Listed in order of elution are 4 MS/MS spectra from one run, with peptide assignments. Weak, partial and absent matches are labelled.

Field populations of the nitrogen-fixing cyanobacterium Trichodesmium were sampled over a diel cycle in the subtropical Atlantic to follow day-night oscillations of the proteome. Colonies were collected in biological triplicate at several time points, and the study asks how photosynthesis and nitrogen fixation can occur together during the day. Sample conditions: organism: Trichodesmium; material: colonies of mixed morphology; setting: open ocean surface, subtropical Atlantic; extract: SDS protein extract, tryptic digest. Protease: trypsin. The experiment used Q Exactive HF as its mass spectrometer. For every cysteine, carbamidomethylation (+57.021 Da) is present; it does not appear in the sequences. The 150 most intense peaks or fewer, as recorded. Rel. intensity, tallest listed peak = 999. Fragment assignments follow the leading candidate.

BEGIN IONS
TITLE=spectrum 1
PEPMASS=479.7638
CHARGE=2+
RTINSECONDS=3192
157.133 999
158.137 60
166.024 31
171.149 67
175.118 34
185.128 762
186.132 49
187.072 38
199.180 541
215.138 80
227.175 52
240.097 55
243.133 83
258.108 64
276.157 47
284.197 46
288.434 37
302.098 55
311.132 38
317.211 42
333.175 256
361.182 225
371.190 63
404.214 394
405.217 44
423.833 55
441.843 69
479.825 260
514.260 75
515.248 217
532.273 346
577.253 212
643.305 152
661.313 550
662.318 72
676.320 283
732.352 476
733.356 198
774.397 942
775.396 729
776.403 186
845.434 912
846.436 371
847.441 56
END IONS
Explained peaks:
276.157	y2
333.175	y3
404.214	y4
532.273	y5
661.313	y6
774.397	y7
845.434	y8
185.128	b2
514.260	y5-H2O
515.248	y5-NH3
643.305	y6-H2O
157.133	a2
187.072	int(GE)
215.138	int(LE-CO)
240.097	int(EQ-H2O)
243.133	int(LE)
258.108	int(EQ)
371.190	int(LEQ)
158.137	a2 13C
186.132	b2 13C
405.217	y4 13C
662.318	y6 13C
775.396	y7 13C
776.403	y7 13C2
846.436	y8 13C
847.441	y8 13C2
Candidates:
#1 IALEQAGEK (confidence 99%)
Calculated monoisotopic mass: 957.5131 Da
Observed mass: 957.513 Da
Order not shown by the fragments: E8-K9

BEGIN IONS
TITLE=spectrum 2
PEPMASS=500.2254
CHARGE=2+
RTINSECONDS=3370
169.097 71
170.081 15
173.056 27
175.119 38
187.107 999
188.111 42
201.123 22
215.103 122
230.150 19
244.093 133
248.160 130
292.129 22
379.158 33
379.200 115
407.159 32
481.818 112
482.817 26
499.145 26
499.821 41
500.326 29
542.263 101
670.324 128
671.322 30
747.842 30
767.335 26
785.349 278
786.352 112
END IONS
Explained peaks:
248.160	y2
379.200	y3
542.263	y4
670.324	y6
785.349	y7
215.103	b2
230.150	y2-H2O
767.335	y7-H2O
187.107	a2
173.056	int(DG)
244.093	int(DGA)
292.129	int(GAY)
407.159	int(DGAY)
188.111	a2 13C
671.322	y6 13C
786.352	y7 13C
Candidates:
#1 DVDGAYMTK (confidence 90%)
Calculated monoisotopic mass: 998.4379 Da
Observed mass: 998.436 Da
Order not shown by the fragments: D1-V2, G4-A5, T8-K9

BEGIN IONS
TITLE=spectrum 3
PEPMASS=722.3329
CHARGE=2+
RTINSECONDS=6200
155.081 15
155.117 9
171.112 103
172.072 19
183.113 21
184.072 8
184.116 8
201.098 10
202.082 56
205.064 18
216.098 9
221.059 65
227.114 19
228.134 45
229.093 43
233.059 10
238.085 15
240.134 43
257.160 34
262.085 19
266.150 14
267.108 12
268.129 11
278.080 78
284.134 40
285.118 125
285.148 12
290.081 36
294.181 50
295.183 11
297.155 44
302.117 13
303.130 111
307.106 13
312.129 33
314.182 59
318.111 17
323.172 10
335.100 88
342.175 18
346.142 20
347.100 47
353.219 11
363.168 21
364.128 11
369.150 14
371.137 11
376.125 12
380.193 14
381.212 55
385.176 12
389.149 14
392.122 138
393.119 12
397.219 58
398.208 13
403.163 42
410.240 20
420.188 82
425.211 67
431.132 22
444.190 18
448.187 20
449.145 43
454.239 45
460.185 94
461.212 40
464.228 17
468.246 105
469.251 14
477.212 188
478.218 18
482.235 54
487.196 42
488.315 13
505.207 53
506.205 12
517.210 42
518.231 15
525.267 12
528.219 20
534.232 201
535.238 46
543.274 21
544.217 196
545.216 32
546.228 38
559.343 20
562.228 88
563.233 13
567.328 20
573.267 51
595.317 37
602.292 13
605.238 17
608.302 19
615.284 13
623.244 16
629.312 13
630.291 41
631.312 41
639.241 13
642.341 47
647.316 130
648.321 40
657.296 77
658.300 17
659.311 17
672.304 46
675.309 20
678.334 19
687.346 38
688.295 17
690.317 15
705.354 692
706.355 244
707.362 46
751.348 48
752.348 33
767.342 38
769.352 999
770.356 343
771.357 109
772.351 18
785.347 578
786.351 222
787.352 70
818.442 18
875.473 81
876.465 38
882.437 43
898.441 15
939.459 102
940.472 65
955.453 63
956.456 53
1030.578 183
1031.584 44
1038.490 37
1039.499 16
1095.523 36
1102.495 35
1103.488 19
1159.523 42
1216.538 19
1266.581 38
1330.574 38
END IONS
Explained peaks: nothing assigned
Candidates: none found
Observed mass: 1442.651 Da

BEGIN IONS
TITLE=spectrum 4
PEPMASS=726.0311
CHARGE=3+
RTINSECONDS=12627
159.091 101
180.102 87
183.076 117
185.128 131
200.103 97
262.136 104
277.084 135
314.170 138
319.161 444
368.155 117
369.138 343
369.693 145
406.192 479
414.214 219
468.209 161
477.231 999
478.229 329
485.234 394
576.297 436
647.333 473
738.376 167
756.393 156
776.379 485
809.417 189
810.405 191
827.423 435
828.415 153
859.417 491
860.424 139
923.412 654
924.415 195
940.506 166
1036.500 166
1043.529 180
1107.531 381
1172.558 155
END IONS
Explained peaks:
262.136	y2
319.161	y3
406.192	y4
477.231	y5
576.297	y6
647.333	y7
776.379	y8
923.412	y9
1036.500	y10
1107.531	y11
200.103	b2
485.234	b5
756.393	b8
827.423	b9
940.506	b10
859.417	y9-CH4SO
1043.529	y11-CH4SO
183.076	b2-NH3
368.155	b4-H2O
369.138	b4-NH3
468.209	b5-NH3
738.376	b8-H2O
809.417	b9-H2O
810.405	b9-NH3
185.128	int(AL)
277.084	int(M[Oxidation]E)
314.170	int(ALE)
860.424	y9-CH4SO 13C
924.415	y9 13C
Candidates:
#1 QADAVLSAALEAIM[Oxidation]EAVASGDK (confidence 99%)
Calculated monoisotopic mass: 2175.0729 Da
Observed mass: 2175.071 Da
Order not shown by the fragments: Q1-A2, D3-V5, L6-A8, D21-K22